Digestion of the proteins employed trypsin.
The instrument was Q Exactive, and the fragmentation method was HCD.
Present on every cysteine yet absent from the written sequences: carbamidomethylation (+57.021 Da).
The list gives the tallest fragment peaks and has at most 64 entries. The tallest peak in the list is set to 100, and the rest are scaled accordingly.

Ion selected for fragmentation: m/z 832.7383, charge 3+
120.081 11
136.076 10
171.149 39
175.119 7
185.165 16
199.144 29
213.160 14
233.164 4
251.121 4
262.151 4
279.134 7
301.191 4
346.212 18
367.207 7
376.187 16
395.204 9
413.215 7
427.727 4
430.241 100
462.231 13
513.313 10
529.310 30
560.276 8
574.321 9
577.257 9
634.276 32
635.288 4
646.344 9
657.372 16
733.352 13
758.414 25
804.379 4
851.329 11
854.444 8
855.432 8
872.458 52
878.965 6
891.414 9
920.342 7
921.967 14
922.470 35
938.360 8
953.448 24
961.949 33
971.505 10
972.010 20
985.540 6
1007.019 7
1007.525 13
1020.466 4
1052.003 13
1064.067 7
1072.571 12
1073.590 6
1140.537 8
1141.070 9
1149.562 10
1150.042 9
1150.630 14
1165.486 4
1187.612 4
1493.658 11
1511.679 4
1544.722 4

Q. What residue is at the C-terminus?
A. Arginine, written R.

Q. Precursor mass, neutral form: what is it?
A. 2495.193 Da, from (m/z − 1.00728) × 3.

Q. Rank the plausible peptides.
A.
- VVFLDPGHSGANDDSINTQVPTGR | secure, 99%

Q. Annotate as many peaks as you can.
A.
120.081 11 imm F
136.076 10 unassigned
171.149 39 a2
175.119 7 y1
185.165 16 unassigned
199.144 29 b2
213.160 14 unassigned
233.164 4 unassigned
251.121 4 unassigned
262.151 4 unassigned
279.134 7 unassigned
301.191 4 unassigned
346.212 18 b3
367.207 7 unassigned
376.187 16 internal FLD
395.204 9 unassigned
413.215 7 y4-NH3
427.727 4 y8-H2O²⁺
430.241 100 y4
462.231 13 unassigned
513.313 10 unassigned
529.310 30 y5
560.276 8 unassigned
574.321 9 b5
577.257 9 unassigned
634.276 32 unassigned
635.288 4 unassigned
646.344 9 unassigned
657.372 16 y6
733.352 13 unassigned
758.414 25 y7
804.379 4 b16-NH3²⁺
851.329 11 unassigned
854.444 8 y8-H2O
855.432 8 y8-NH3
872.458 52 y8
878.965 6 unassigned
891.414 9 unassigned
920.342 7 unassigned
921.967 14 unassigned
922.470 35 unassigned
938.360 8 unassigned
953.448 24 y19-NH3²⁺
961.949 33 y19²⁺
971.505 10 unassigned
972.010 20 unassigned
985.540 6 y9
1007.019 7 unassigned
1007.525 13 unassigned
1020.466 4 unassigned
1052.003 13 unassigned
1064.067 7 unassigned
1072.571 12 y10
1073.590 6 unassigned
1140.537 8 y22-H2O²⁺
1141.070 9 unassigned
1149.562 10 unassigned
1150.042 9 unassigned
1150.630 14 unassigned
1165.486 4 unassigned
1187.612 4 y11
1493.658 11 b15-H2O
1511.679 4 b15
1544.722 4 y15

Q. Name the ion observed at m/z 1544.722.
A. The peak at m/z 1544.722 comes from y15, that is, the last 15 residues (GANDDSINTQVPTGR), charge 1+.